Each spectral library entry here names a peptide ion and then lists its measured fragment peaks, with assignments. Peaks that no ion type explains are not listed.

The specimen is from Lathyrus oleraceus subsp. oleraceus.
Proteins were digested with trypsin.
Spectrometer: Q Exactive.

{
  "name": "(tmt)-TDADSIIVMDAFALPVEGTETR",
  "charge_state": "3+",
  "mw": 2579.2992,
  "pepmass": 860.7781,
  "peaks": [[120.08,239,"imm. F"],[169.13,87,"PV-CO internal"],[175.12,157,"y1"],[197.13,92,"PV internal"],[230.17,246,"tag ion"],[231.12,50,"VM internal"],[276.17,122,"y2"],[346.14,102,"VMD internal"],[446.24,78,"b2"],[563.28,208,"y5"],[632.31,258,"b4"],[692.32,58,"y6"],[701.33,245,"b5-H2O"],[719.34,567,"b5"],[804.43,108,"a6"],[814.42,292,"b6-H2O"],[832.43,1000,"b6"],[888.44,494,"y8"],[945.51,622,"b7"],[1001.53,93,"y9"],[1044.58,95,"b8"],[1072.57,99,"y10"],[1219.63,51,"y11"]]
}
ID confidence: 99%

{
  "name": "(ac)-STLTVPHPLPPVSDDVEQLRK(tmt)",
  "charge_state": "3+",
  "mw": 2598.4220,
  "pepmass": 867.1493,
  "peaks": [[110.07,135,"imm. H"],[183.15,96,"PL-CO internal"],[197.13,44,"VP internal"],[207.12,149,"PH-CO internal"],[211.14,50,"PL internal"],[213.09,166,"b2-H2O"],[230.17,193,"tag ion"],[231.10,57,"b2"],[235.12,532,"PH internal"],[298.18,180,"TVP internal"],[316.19,58,"a3"],[326.17,76,"b3-H2O"],[332.17,40,"PHP internal"],[344.18,102,"b3"],[376.28,123,"y1"],[427.22,302,"b4-H2O"],[445.23,83,"b4"],[526.29,43,"b5-H2O"],[611.27,45,"PPVSDD internal"],[773.52,72,"y4"],[1001.63,275,"y6"],[1116.66,173,"y7"],[1318.72,109,"y9"],[1417.79,81,"y10"],[1514.84,493,"y11"],[1593.87,101,"y12-H2O"],[1611.89,1000,"y12"]]
}
ID confidence: 99%